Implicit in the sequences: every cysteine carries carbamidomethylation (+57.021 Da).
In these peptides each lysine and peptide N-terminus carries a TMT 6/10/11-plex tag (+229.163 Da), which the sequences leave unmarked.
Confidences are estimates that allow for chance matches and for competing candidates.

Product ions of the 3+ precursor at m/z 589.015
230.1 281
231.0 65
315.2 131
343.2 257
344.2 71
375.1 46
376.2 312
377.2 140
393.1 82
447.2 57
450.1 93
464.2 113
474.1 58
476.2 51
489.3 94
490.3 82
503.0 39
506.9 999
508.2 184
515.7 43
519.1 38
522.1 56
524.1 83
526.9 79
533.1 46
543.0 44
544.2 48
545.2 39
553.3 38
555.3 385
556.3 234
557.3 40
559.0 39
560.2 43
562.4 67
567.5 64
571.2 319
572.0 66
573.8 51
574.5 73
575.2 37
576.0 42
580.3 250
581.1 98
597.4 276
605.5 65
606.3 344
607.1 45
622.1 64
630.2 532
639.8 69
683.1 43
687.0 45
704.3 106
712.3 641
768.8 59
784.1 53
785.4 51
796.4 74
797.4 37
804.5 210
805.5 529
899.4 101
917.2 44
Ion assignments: y1 = 376.2; b4-H2O = 704.3; y2 = 489.3
Leading candidate: FPTM[+15.9949]NRRGAIK
P(correct): 75%
Runners-up: YNVLNNVETLK [20%]
More than one peptide fits the precursor and some of the fragments.

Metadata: This one is from Homo sapiens. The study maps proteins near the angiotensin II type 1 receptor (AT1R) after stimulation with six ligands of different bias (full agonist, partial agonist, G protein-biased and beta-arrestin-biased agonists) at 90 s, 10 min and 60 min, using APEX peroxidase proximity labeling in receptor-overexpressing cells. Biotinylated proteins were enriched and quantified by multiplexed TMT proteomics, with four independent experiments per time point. Sample details: material: cells (streptavidin-enriched proximity-labeled proteins); genotype: doxycycline-inducible AT1R-APEX overexpression; extract: biotin-streptavidin enrichment; method: TMT multiplexed labeling, Orbitrap. Proteolytic enzyme: trypsin. Fragmentation was done with CID. Fragment m/z values are accurate only to about 0.5.